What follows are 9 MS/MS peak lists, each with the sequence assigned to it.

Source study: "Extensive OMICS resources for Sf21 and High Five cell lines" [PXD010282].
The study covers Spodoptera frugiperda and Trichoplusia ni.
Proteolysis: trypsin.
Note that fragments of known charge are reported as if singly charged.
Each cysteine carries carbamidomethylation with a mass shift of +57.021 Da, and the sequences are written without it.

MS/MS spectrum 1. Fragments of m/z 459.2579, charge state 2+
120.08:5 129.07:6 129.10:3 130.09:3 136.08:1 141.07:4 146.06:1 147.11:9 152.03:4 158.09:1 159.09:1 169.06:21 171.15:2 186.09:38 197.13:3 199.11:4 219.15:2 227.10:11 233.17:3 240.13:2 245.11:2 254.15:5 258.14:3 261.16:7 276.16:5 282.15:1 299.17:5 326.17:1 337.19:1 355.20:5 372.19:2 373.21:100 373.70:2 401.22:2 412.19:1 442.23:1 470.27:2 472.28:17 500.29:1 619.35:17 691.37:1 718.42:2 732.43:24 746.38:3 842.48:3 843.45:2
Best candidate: GQLFVPEK, almost certain
Modified residues: none; Molecular formula: C43H68N10O12; Precursor mass error: -0.6 ppm
Fragment ions: 120.08: imm F, 129.10: y1-H2O, 130.09: y1-NH3, 147.11: y1, 158.09: a2, 169.06: b2-NH3, 186.09: b2, 197.13: int. VP, 199.11: int. PE-CO, 227.10: int. PE, 233.17: int. LF-CO, 258.14: y2-H2O, 261.16: int. LF, 276.16: y2, 282.15: b3-NH3, 299.17: b3, 326.17: int. VPE, 355.20: y3-H2O, 373.21: y3, 472.28: y4, 619.35: y5, 732.43: y6, 842.48: y7-H2O, 843.45: y7-NH3

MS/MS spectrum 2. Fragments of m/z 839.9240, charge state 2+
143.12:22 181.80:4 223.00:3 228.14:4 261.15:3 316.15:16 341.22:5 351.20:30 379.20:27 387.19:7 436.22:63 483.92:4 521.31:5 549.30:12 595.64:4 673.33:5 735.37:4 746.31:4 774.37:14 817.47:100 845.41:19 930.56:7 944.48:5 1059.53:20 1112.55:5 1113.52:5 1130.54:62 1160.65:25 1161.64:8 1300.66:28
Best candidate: [Gln->pyro-Glu]-QPGIGIADVATSSTNHK, highly likely
Modified residues: cyclisation to pyroglutamate on the N-terminus; Molecular formula: C71H115N21O26; Precursor mass error: +0.7 ppm
Fragment ions: 228.14: int. GIG, 341.22: int. GIGI, 351.20: a4, 379.20: b4, 387.19: int. DVAT, 436.22: b5, 521.31: a6, 549.30: b6, 673.33: y6, 735.37: b8, 774.37: y7, 845.41: y8, 944.48: y9, 1113.52: y11-NH3, 1130.54: y11, 1300.66: y13

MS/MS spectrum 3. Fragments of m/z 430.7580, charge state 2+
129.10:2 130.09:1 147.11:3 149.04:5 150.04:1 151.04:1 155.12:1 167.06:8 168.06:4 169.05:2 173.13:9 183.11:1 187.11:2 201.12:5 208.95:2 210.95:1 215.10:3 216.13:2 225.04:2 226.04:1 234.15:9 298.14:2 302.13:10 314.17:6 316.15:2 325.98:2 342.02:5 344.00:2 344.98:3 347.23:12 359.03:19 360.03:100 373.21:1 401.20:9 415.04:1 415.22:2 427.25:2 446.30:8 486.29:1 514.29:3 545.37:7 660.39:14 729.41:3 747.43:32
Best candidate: LSDVVLSK, almost certain
Modified residues: none; Molecular formula: C38H69N9O13; Precursor mass error: -0.0 ppm
Fragment ions: 129.10: y1-H2O, 130.09: y1-NH3, 147.11: y1, 173.13: a2, 183.11: b2-H2O, 201.12: b2, 216.13: y2-H2O, 234.15: y2, 298.14: b3-H2O, 302.13: int. SDV, 314.17: int. DVV, 316.15: b3, 347.23: y3, 401.20: int. SDVV, 415.22: b4, 427.25: int. DVVL, 446.30: y4, 486.29: a5, 514.29: b5, 545.37: y5, 660.39: y6, 729.41: y7-H2O, 747.43: y7

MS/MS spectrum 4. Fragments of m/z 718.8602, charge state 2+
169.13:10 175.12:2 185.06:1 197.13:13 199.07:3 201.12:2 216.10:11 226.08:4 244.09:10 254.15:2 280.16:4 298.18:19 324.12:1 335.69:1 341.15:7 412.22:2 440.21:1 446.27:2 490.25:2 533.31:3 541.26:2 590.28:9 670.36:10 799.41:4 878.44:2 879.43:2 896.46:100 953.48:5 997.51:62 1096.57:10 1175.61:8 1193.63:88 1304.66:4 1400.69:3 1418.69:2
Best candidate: NEPVTPEHSGTLR, almost certain
Modified residues: none; Molecular formula: C60H97N19O22; Precursor mass error: +0.2 ppm; Species: Trichoplusia ni
Fragment ions: 169.13: int. PV-CO, 175.12: y1, 197.13: int. PV, 201.12: int. VT, 216.10: a2, 226.08: b2-H2O, 244.09: b2, 280.16: int. PVT-H2O, 298.18: int. PVT, 324.12: b3-NH3, 335.69: y6^2+, 341.15: b3, 412.22: a4, 440.21: b4, 446.27: y4, 490.25: y9-H2O^2+, 533.31: y5, 541.26: b5, 670.36: y6, 799.41: y7, 878.44: y8-H2O, 879.43: y8-NH3, 896.46: y8, 997.51: y9, 1096.57: y10, 1175.61: y11-H2O, 1193.63: y11, 1304.66: y12-H2O

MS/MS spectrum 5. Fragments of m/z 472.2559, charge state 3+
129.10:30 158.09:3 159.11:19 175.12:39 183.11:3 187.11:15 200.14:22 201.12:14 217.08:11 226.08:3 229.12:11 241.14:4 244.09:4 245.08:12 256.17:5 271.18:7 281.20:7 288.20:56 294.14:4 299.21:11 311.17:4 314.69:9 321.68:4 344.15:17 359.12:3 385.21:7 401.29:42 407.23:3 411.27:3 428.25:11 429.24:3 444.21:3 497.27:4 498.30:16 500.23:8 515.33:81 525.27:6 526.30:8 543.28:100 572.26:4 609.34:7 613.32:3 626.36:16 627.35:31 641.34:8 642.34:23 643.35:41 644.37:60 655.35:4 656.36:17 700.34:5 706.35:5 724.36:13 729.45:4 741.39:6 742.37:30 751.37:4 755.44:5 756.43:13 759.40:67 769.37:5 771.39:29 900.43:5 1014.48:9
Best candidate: AKVEDIDENLLR, almost certain
Modified residues: none; Molecular formula: C60H103N17O22; Precursor mass error: -0.3 ppm; Species: Trichoplusia ni
Fragment ions: 158.09: y1-NH3, 175.12: y1, 183.11: b2-NH3, 200.14: b2, 201.12: int. VE-CO, 217.08: int. ED-CO, 226.08: int. EN-H2O, 229.12: int. VE, 244.09: int. EN, 245.08: int. ED, 271.18: y2-NH3, 281.20: b3-H2O, 288.20: y2, 299.21: b3, 344.15: int. VED, 359.12: int. DEN, 401.29: y3, 428.25: b4, 498.30: y4-NH3, 515.33: y4, 525.27: b5-H2O, 543.28: b5, 626.36: y5-H2O, 627.35: y5-NH3, 644.37: y5, 656.36: b6, 741.39: y6-H2O, 742.37: y6-NH3, 759.40: y6, 771.39: b7, 900.43: b8, 1014.48: b9

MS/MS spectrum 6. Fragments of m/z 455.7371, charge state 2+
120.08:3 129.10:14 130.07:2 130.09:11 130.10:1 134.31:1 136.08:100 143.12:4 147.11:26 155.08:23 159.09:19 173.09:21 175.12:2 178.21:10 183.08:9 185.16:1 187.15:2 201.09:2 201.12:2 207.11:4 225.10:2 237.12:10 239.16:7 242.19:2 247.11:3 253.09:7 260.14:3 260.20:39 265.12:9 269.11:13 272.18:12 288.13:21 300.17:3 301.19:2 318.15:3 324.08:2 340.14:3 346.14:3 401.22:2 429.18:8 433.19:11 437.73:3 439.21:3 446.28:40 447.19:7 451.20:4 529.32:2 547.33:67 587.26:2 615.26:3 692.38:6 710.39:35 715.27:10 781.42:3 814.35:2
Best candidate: EAYTWLK, almost certain
Modified residues: none; Molecular formula: C44H63N9O12; Precursor mass error: +0.0 ppm
Fragment ions: 129.10: y1-H2O, 130.09: y1-NH3, 136.08: imm Y, 147.11: y1, 159.09: imm W, 173.09: a2, 183.08: b2-H2O, 201.09: b2, 237.12: int. YT-CO, 242.19: y2-H2O, 247.11: int. YT-H2O, 260.14: int. TW-CO, 260.20: y2, 265.12: int. YT, 272.18: int. WL-CO, 288.13: int. TW, 300.17: int. WL, 346.14: b3-H2O, 401.22: int. TWL, 433.19: int. YTW-H2O, 446.28: y3, 447.19: b4-H2O, 451.20: int. YTW, 529.32: y4-H2O, 547.33: y4, 692.38: y5-H2O, 710.39: y5, 781.42: y6

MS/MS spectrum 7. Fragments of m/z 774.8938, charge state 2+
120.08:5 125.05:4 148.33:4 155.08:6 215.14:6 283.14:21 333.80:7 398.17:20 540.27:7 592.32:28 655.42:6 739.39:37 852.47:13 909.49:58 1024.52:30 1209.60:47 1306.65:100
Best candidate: LEPGQDGLFGFNVR, almost certain
Modified residues: none; Molecular formula: C70H105N19O21; Precursor mass error: -0.1 ppm; Species: Trichoplusia ni
Fragment ions: 120.08: imm F, 155.08: int. PG, 215.14: a2, 283.14: int. PGQ, 398.17: int. PGQD, 592.32: y5, 739.39: y6, 852.47: y7, 909.49: y8, 1024.52: y9, 1209.60: y11, 1306.65: y12

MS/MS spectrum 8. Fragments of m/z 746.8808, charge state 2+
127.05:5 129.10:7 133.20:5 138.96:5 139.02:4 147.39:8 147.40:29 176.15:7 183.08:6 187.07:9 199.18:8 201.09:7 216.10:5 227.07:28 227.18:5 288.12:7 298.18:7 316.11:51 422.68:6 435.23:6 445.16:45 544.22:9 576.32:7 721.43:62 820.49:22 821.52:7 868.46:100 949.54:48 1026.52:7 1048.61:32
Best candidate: [Acetyl]-SDAEVEVPTTFKK, highly likely
Modified residues: acetylation on the N-terminus; Molecular formula: C66H105N15O24; Precursor mass error: +0.9 ppm; Species: Trichoplusia ni
Fragment ions: 129.10: y1-H2O, 183.08: int. AE-H2O, 187.07: int. DA, 201.09: int. AE, 227.07: b2-H2O, 288.12: a3, 298.18: int. VPT, 316.11: b3, 445.16: b4, 544.22: b5, 721.43: y6, 820.49: y7, 949.54: y8, 1048.61: y9

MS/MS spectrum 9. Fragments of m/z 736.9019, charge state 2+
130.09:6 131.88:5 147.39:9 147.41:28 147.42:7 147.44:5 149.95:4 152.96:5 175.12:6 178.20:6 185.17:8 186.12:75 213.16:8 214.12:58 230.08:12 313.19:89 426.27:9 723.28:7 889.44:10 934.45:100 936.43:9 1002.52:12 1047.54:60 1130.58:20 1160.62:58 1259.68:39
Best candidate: NVVLIGSQGSLEEK, highly likely
Modified residues: none; Molecular formula: C63H109N17O23; Precursor mass error: +0.7 ppm
Fragment ions: 130.09: y1-NH3, 185.17: int. VL-CO, 186.12: a2, 213.16: int. VL, 214.12: b2, 313.19: b3, 426.27: b4, 934.45: y9, 1047.54: y10, 1160.62: y11, 1259.68: y12